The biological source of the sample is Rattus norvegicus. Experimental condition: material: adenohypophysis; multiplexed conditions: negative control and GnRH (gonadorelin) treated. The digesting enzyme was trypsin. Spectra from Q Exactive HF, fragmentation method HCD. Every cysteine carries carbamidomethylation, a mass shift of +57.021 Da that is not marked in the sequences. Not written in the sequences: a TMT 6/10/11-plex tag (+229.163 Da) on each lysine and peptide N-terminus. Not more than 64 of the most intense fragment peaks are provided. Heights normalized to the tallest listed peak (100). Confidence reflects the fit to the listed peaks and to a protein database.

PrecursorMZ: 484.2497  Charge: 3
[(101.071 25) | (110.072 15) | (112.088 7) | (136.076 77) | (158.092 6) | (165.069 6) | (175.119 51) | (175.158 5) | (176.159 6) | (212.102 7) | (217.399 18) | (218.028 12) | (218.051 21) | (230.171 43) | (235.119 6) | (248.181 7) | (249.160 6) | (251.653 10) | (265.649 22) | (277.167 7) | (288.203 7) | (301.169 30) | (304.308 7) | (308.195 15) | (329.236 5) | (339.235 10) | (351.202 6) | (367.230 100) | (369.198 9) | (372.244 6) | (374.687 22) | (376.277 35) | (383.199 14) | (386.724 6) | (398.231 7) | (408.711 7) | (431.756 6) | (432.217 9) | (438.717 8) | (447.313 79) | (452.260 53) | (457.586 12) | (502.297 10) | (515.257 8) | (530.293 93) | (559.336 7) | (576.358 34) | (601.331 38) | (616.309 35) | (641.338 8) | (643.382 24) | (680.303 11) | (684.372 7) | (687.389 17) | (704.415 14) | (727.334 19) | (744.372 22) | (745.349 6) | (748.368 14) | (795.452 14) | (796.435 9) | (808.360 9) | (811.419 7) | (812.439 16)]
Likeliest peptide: HYIQTM(+15.99)QER
Est. probability: 99%
Intensity explained: 45% | Cleavages seen: 6 of 8 | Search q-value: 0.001 | Protein: Rho guanine nucleotide exchange factor 12 (Arhgef12, Q5BMA6) | Protein positions: 463-471
Marked peaks: 101.07 = imm. Q, 110.07 = imm. H, 112.09 = imm. R-NH3, 136.08 = imm. Y, 158.09 = y1-NH3, 175.12 = y1, 230.17 = cleaved tag, 265.65 = b2++, 339.24 = a1, 367.23 = b1, 432.22 = y3, 502.30 = a2, 515.26 = y4-CH4SO, 530.29 = b2, 616.31 = y5-CH4SO, 643.38 = b3, 680.30 = y5, 808.36 = y6